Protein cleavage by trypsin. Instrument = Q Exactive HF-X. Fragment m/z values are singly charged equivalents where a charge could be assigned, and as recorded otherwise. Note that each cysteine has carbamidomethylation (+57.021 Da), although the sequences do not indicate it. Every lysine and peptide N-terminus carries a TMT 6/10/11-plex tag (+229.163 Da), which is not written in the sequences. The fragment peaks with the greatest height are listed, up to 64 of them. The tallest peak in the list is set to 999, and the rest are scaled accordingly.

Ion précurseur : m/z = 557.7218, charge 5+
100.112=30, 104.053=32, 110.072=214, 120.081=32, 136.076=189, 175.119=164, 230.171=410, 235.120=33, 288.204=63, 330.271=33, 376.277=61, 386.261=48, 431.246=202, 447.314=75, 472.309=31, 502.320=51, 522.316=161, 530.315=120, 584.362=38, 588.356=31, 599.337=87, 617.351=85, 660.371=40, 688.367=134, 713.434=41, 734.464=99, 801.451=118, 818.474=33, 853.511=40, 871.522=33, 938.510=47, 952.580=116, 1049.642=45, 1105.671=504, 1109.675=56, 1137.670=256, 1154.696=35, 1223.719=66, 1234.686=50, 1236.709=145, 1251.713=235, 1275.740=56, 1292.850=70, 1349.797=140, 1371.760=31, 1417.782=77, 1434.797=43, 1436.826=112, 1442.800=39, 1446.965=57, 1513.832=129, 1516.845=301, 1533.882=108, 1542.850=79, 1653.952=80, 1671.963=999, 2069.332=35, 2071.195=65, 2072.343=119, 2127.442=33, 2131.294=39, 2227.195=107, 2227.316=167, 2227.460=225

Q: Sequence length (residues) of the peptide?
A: 18 residues in total.

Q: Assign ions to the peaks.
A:
104.053: imm. M
110.072: imm. H
136.076: imm. Y
175.119: y1
230.171: intact tag
235.120: internal PH
288.204: y2
431.246: b2
472.309: internal KN
502.320: a3
522.316: y4
530.315: b3
584.362: internal PKE
599.337: b4-H2O
617.351: b4
818.474: internal PKEPH
1105.671: y7
1109.675: a6
1137.670: b6
1223.719: a7
1236.709: y8
1251.713: b7
1349.797: y9
1417.782: b9-H2O
1436.826: y10
1516.845: y11-NH3
1533.882: y11

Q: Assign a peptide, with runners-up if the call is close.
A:
1. SNVSYKNPSLMPKEPHIR | 99%